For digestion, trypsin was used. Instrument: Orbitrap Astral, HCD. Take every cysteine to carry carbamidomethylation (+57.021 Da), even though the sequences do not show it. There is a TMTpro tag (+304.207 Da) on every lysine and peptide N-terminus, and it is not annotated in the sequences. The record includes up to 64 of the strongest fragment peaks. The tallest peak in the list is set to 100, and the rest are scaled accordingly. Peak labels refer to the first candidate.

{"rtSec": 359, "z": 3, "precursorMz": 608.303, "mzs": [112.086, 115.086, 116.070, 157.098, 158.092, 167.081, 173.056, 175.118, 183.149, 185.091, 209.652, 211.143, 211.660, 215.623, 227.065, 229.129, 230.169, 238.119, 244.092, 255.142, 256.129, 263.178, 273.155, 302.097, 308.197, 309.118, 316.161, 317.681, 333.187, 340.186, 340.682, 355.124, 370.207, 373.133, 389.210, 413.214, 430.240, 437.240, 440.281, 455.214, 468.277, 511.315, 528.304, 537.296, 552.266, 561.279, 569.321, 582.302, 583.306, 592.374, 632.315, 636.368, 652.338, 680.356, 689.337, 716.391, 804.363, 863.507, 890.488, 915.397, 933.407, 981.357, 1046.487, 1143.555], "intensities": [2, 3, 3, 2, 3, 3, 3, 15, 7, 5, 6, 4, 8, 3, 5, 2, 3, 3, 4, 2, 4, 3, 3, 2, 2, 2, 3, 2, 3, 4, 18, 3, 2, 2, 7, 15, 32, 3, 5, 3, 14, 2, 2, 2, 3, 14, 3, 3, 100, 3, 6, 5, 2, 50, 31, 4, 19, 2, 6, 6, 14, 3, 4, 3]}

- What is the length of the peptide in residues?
  Residues: 14.

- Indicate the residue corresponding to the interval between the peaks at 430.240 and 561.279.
  They sit 131.039 apart, and that matches methionine (M) (residue mass 131.040).

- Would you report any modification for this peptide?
  Negative.

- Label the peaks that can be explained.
  - b2, 583.306
- b3, 680.356
- y4, 430.240
- y7, 689.337
- y8, 804.363
- y4-NH3, 413.214
- y1, 175.118
- y5, 561.279
- b1, 468.277
- y9, 933.407
- PL-CO internal, 183.149
- b5, 890.488
- y9-H2O, 915.397
- y6, 632.315
- a1, 440.281
- PS internal, 185.091
- PSA internal, 256.129
- y10, 1046.487
- DGA internal, 244.092
- PLE internal, 340.186
- PL internal, 211.143
- y3-NH3, 316.161
- PPLE internal, 437.240
- y1-NH3, 158.092
- PS-H2O internal, 167.081
- PSA-H2O internal, 238.119
- y3, 333.187
- PPLED internal, 552.266
- PLED internal, 455.214
- y4++, 215.623
- DG internal, 173.056
- Imm-R-NH3, 112.086
- PPL internal, 308.197
- PS-CO internal, 157.098
- EDGA internal, 373.133
- EDG internal, 302.097
- y2-NH3, 229.129

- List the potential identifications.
  YDPPLEDGAMPSAR
Estimated probability: 0.99

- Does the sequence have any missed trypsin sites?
  None.

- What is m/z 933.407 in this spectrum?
  The signal at m/z 933.407 is annotated y9: the last 9 residues (EDGAMPSAR), charge 1+.